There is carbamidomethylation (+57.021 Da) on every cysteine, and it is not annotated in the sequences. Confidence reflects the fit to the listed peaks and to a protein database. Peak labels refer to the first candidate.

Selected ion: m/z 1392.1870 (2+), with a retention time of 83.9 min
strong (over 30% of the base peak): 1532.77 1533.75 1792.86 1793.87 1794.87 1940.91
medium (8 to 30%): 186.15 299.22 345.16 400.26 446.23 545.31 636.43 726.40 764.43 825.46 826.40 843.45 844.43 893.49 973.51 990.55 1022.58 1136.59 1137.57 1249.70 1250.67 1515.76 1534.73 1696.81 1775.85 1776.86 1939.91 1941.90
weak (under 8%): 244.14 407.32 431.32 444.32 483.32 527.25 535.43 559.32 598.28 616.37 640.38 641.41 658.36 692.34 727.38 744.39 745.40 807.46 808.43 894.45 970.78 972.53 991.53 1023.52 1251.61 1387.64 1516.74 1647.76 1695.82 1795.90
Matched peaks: none
Candidate: unassigned
Observed mass: 2782.359 Da

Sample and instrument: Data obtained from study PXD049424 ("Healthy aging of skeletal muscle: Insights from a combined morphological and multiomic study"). organism=Homo sapiens. Digestion enzyme: trypsin. Which instrument and fragmentation? Orbitrap Fusion Lumos and HCD. Fragment m/z values are accurate only to about 0.5.